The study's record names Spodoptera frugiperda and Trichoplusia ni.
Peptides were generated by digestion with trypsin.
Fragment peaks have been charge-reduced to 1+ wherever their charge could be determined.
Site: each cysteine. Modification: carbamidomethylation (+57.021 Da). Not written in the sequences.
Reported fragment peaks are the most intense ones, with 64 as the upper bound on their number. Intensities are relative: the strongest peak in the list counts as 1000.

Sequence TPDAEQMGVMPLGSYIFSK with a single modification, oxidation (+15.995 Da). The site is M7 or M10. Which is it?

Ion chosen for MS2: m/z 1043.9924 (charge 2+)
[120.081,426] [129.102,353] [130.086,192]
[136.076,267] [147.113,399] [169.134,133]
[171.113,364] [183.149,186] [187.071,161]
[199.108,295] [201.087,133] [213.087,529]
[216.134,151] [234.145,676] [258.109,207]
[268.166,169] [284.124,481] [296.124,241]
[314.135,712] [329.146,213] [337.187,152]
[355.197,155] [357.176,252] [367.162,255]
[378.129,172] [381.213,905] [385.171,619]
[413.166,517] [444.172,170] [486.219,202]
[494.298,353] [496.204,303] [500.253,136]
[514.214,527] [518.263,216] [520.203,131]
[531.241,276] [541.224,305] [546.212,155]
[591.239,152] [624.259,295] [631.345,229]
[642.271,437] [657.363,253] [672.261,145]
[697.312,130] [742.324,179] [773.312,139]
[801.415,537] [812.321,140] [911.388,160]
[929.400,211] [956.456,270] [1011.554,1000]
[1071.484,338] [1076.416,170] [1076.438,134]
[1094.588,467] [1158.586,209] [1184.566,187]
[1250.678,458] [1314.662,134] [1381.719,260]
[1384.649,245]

The peptide is TPDAEQMGVM[Oxidation]PLGSYIFSK, with the modification on M10. Ion(s) b7 at 773.312, b9 at 929.400 and y10 at 1158.586: match for M10, no match for M7.

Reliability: high
Peak assignments:
* 147.113 = y1
* 234.145 = y2
* 381.213 = y3
* 494.298 = y4
* 657.363 = y5
* 801.415 = y7
* 1011.554 = y9
* 1158.586 = y10
* 199.108 = b2
* 314.135 = b3
* 385.171 = b4
* 514.214 = b5
* 642.271 = b6
* 773.312 = b7
* 929.400 = b9
* 1076.438 = b10
* 129.102 = y1-18
* 130.086 = y1-17
* 216.134 = y2-18
* 1094.588 = y10-64
* 1250.678 = y12-64
* 1381.719 = y13-64
* 296.124 = b3-18
* 367.162 = b4-18
* 496.204 = b5-18
* 624.259 = b6-18
* 812.321 = b8-18
* 911.388 = b9-18
* 171.113 = a2
* 357.176 = a4
* 486.219 = a5
* 187.071 = int DA
* 201.087 = int AE
* 213.087 = int PD
* 258.109 = int EQ
* 268.166 = int PLG
* 284.124 = int PDA
* 329.146 = int AEQ
* 355.197 = int PLGS
* 413.166 = int PDAE
* 444.172 = int DAEQ
* 518.263 = int PLGSY
* 541.224 = int PDAEQ
* 631.345 = int PLGSYI
* 672.261 = int PDAEQM
* 120.081 = immonium F
* 136.076 = immonium Y